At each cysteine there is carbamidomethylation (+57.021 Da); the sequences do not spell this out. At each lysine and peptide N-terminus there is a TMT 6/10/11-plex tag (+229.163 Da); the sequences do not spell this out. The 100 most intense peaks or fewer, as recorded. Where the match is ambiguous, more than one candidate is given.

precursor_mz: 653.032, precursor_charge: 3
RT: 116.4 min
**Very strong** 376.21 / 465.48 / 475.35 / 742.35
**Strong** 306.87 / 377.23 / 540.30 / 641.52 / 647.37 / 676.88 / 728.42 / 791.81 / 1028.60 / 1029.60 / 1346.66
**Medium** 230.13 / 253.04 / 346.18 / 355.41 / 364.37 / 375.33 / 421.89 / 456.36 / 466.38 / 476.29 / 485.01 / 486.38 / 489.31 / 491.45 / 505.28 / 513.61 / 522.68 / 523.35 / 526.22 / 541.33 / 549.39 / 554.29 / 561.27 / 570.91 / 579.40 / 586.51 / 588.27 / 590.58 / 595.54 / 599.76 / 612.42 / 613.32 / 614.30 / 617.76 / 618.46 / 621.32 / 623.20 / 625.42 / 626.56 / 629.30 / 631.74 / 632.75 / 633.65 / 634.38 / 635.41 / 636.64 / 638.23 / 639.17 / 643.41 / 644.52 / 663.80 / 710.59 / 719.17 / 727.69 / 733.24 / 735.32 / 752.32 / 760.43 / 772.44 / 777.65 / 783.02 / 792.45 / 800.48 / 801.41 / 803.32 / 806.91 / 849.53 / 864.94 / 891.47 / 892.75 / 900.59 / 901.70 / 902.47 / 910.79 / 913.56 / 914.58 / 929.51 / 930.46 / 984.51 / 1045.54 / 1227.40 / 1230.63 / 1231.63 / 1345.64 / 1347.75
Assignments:
306.87 y3^2
364.37 y4^2
376.21 y1
377.23 y1 13C
421.89 y5^2
456.36 y6-H2O^2
465.48 y6^2
475.35 y2
476.29 y2 13C
522.68 y7^2
540.30 b3
541.33 b3 13C
549.39 b8-H2O^2
579.40 y8^2
612.42 y3
613.32 y3 13C
625.42 a4
635.41 b4-H2O
647.37 precursor-H2O^3
742.35 b11^2
791.81 b12^2
800.48 b5
913.56 b6
929.51 y6
1028.60 b7
1230.63 b9
1345.64 b10
Top candidate: PVNIFLDSDDHVK [very high, 99%]
Calculated mass: 1956.0722 Da; Matched intensity: 48%; Bonds covered: 9 of 12; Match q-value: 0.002; Precursor neutral mass: 1956.074 Da; Order taken from the database: P1-N3, I4-F5

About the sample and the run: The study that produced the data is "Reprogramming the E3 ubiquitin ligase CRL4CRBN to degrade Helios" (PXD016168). Organism of origin: Homo sapiens. Sample conditions: run type: fraction series; strain: Jurkat; material: cells; health: T-cell acute lymphoblastic leukemia cell line; time: 4 hours; tmt channels: vehicle (DMSO) x3, ALV1 1 µM, ALV2 1 µM; fraction: 3. Proteolytic enzyme: trypsin. For these measurements the instrument was Orbitrap Fusion Lumos and fragmentation was done by CID. The fragment scans are low resolution (about ±0.5 m/z).